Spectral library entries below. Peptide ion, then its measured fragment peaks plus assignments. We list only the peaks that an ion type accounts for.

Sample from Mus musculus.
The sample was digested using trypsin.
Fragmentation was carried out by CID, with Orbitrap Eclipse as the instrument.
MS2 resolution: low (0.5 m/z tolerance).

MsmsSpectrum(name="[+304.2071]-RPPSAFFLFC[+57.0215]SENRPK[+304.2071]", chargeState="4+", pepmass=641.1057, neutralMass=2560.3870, ions=[
    (801.35, 100, "y10 2+"),
    (872.68, 18, "b12 2+"),
    (410.00, 17, "y4 2+"),
    (795.57, 10, "b5-H2O"),
    (548.34, 8, "y2"),
    (610.86, 7, "b8 2+"),
    (684.60, 6, "b9 2+"),
    (727.85, 5, "y9 2+"),
    (764.47, 3, "b10 2+"),
    (808.16, 3, "b11 2+")
])
P(correct): 0.99

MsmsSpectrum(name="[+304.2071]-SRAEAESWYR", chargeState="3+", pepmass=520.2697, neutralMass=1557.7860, ions=[
    (693.05, 100, "b9 2+"),
    (611.28, 91, "y4"),
    (811.44, 33, "y6"),
    (1011.39, 15, "y8"),
    (740.40, 12, "y5")
])
P(correct): 0.95

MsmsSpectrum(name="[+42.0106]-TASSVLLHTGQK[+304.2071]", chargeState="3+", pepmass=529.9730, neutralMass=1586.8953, ions=[
    (551.02, 100, "y7 2+"),
    (494.44, 96, "y6 2+"),
    (437.81, 90, "y5 2+"),
    (451.51, 69, "y1"),
    (601.38, 60, "b6"),
    (600.42, 58, "y8 2+"),
    (644.00, 54, "y9 2+"),
    (714.41, 45, "b7"),
    (482.55, 45, "y11 3+"),
    (687.46, 32, "y10 2+"),
    (369.20, 32, "y4 2+"),
    (371.12, 30, "b4-H2O"),
    (569.41, 29, "b11 2+"),
    (488.27, 24, "b5"),
    (851.51, 21, "b8"),
    (496.25, 18, "b10-H2O 2+"),
    (723.07, 15, "y11 2+"),
    (290.30, 13, "y2 2+"),
    (505.43, 12, "b10 2+"),
    (579.55, 12, "y2"),
    (485.38, 11, "y6-H2O 2+"),
    (389.16, 10, "b4"),
    (302.15, 9, "b3"),
    (1009.54, 8, "b10"),
    (715.52, 6, "b7 isotope"),
    (852.44, 5, "b8 isotope"),
    (318.79, 5, "y3 2+")
])
P(correct): 0.99